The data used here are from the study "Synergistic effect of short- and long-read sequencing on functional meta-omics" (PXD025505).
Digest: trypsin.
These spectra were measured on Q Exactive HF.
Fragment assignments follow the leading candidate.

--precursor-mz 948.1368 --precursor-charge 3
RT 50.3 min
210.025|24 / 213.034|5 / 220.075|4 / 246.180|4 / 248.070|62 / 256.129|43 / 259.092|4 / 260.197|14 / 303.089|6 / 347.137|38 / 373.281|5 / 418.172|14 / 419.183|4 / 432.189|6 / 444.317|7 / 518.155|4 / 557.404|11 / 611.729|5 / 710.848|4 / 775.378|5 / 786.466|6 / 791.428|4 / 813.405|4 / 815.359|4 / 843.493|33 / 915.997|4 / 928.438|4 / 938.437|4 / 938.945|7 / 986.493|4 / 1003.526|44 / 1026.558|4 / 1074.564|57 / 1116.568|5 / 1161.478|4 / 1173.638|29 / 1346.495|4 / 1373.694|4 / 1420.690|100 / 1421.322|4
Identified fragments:
y2 +IK	260.197
y3 +L	373.281
y4 +A	444.317
y5 +I	557.404
y7 +ND	786.466
y8 +G	843.493
y9 +C[Carbamidomethyl]	1003.526
y10 +A	1074.564
y11 +V	1173.638
y13 +SC[Carbamidomethyl]	1420.690
y13++	710.848
y16++ +WNR	938.945
y9-NH3	986.493
internal SC[Carbamidomethyl]-CO	220.075
internal SC[Carbamidomethyl]	248.070
internal SC[Carbamidomethyl]V	347.137
internal SC[Carbamidomethyl]VA	418.172
Proposed peptide: SGDLFVHPLWNRSC[Carbamidomethyl]VAC[Carbamidomethyl]GNDIALIK, 0.90
Elemental formula: C125H196N36O36S2
Calculated mass: 2841.4054 Da
Precursor error: -5.9 ppm
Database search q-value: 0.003
Measured neutral mass: 2841.389 Da
Termini: one end was not made by the enzyme